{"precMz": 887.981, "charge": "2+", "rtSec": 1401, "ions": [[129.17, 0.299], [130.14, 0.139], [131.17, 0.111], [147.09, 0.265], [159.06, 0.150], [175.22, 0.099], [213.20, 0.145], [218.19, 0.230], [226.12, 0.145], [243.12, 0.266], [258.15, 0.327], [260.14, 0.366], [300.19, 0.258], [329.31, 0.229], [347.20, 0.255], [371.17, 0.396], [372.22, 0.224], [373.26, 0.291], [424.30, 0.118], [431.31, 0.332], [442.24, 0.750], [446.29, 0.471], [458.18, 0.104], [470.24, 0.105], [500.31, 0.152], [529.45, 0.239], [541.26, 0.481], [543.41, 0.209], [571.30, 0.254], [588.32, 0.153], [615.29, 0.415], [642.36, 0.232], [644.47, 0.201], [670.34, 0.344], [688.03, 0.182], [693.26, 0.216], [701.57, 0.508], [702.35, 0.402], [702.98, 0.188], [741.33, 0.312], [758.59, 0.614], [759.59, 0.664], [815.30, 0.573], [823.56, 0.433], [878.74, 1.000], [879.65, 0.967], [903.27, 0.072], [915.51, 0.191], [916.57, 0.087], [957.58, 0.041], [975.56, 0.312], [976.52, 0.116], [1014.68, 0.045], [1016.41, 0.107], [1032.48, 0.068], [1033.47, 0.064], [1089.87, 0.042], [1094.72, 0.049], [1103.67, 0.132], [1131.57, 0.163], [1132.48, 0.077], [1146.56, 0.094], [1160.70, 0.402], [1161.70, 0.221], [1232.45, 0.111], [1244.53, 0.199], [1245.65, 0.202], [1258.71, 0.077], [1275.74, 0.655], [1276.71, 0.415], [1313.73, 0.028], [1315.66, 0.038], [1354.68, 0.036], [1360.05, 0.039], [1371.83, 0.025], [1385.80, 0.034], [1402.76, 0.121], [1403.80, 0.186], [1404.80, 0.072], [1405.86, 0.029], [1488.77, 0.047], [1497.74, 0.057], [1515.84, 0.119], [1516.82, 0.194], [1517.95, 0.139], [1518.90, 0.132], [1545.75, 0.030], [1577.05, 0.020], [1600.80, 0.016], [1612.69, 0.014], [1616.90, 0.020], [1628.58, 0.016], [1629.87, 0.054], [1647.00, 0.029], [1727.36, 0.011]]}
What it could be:
#1 SAVNKDGKDSETGLLIK (99%)
Modified residues: none; Monoisotopic mass: 1773.9472 Da; Share of listed intensity explained: 45%; Bond coverage: 13 of 16; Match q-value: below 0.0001; Protein match: Midasin (MDN1, Q9NU22); Position in protein: 774-790; Species: Homo sapiens; Measured neutral mass: 1773.947 Da; Order taken from the database: S1-A2, S10-E11, G13-L14
Ion assignments: 878.74 -> p-H2O++, 759.59 -> y14++, 1275.74 -> y12, 758.59 -> b15++, 1276.71 -> y12 M+1, 615.29 -> b6, 1160.70 -> y11, 260.14 -> y2, 258.15 -> b3, 975.56 -> y9, 129.17 -> y1-H2O, 373.26 -> y3, 243.12 -> y2-NH3, 147.09 -> y1, 372.22 -> b4, 1161.70 -> y11 M+1, 543.41 -> y5, 644.47 -> y6, 915.51 -> b9, 1403.80 -> y13, 1131.57 -> b11, 500.31 -> b5, 159.06 -> b2, 1103.67 -> y10, 1402.76 -> b14, 1515.84 -> b15, 976.52 -> y9 M+1, 1232.45 -> b12, 458.18 -> b9++, 916.57 -> b9 M+1, 1258.71 -> y12-NH3, 1132.48 -> b11 M+1, 1404.80 -> y13 M+1, 1497.74 -> b15-H2O, 957.58 -> y9-H2O, 1385.80 -> y13-H2O, 1616.90 -> y15

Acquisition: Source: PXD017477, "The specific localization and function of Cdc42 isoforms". The sample was prepared from Homo sapiens. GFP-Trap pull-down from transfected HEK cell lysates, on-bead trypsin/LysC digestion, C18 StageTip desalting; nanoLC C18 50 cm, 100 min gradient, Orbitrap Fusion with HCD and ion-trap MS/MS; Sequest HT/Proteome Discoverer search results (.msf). The enzyme used for digestion was trypsin. The measurements used Orbitrap Fusion as the mass spectrometer and HCD for fragmentation. Fragments were measured at unit resolution, so match them within 0.5 m/z.